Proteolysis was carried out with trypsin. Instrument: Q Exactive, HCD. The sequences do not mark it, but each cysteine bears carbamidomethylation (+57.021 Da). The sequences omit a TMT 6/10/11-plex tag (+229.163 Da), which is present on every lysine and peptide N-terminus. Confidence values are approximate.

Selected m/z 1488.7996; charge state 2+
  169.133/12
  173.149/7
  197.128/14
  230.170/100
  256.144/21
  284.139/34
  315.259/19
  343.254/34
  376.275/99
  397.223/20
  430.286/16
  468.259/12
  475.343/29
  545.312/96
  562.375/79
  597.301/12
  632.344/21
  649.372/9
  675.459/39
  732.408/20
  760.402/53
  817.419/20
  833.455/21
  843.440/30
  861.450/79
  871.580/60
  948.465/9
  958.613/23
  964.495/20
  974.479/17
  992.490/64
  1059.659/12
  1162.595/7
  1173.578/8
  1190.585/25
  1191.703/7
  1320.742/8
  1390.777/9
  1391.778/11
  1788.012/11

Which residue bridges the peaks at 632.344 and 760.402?
Measured gap 128.058 versus residue mass 128.059: a match to glutamine (Q).

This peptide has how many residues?
23 amino acid residues.

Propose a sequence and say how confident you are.
1. LSDSQTMPTPWLAEMTSPVISVK - very high, 99%

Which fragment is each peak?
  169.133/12 [PV-CO internal]
  173.149/7 [unassigned]
  197.128/14 [PV internal]
  230.170/100 [tag ion]
  256.144/21 [PW-CO internal]
  284.139/34 [PW internal]
  315.259/19 [a1]
  343.254/34 [b1]
  376.275/99 [y1]
  397.223/20 [PWL internal]
  430.286/16 [b2]
  468.259/12 [PWLA internal]
  475.343/29 [y2]
  545.312/96 [b3]
  562.375/79 [y3]
  597.301/12 [PWLAE internal]
  632.344/21 [b4]
  649.372/9 [unassigned]
  675.459/39 [y4]
  732.408/20 [a5]
  760.402/53 [b5]
  817.419/20 [unassigned]
  833.455/21 [a6]
  843.440/30 [b6-H2O]
  861.450/79 [b6]
  871.580/60 [y6]
  948.465/9 [unassigned]
  958.613/23 [y7]
  964.495/20 [a7]
  974.479/17 [b7-H2O]
  992.490/64 [b7]
  1059.659/12 [y8]
  1162.595/7 [a9]
  1173.578/8 [unassigned]
  1190.585/25 [b9]
  1191.703/7 [unassigned]
  1320.742/8 [unassigned]
  1390.777/9 [y11]
  1391.778/11 [y11 M+1]
  1788.012/11 [unassigned]